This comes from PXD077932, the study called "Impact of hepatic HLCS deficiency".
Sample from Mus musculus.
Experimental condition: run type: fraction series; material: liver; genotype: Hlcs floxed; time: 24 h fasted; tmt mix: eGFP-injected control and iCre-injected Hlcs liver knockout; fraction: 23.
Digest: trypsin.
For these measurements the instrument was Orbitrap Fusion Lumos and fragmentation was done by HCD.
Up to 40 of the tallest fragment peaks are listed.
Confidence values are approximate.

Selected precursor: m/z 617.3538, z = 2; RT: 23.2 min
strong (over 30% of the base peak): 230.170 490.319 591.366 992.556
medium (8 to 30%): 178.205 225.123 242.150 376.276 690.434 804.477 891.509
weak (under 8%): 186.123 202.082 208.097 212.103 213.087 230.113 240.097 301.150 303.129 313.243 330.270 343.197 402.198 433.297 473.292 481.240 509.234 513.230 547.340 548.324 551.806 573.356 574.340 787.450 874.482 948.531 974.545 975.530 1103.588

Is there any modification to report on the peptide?
Yes. To be listed: a TMT 6/10/11-plex tag on K9.

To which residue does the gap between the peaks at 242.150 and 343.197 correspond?
The spacing of 101.047 matches threonine (T), whose residue mass is 101.048.

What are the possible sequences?
IQTSNVTNK[TMT6plex]
Confidence in the match: 99%

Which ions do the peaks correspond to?
202.082 is SN internal | 212.103 is QT-H2O internal | 225.123 is b2-NH3 | 230.113 is QT internal | 230.170 is whole tag | 242.150 is b2 | 301.150 is SNV internal | 303.129 is TSN internal | 343.197 is b3 | 376.276 is y1 | 402.198 is TSNV internal | 473.292 is y2-NH3 | 490.319 is y2 | 551.806 is y8-H2O(2+) | 573.356 is y3-H2O | 574.340 is y3-NH3 | 591.366 is y3 | 690.434 is y4 | 787.450 is y5-NH3 | 804.477 is y5 | 874.482 is y6-NH3 | 891.509 is y6 | 974.545 is y7-H2O | 975.530 is y7-NH3 | 992.556 is y7 | 1103.588 is y8-NH3

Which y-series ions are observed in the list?
y1, y2, y3, y4, y5, y6 and y7.

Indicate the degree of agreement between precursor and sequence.
Theory gives m/z 617.3537; the error is then +0.2 ppm.

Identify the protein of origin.
RNA-binding protein Raly (Raly, Q64012), residues 5 to 13.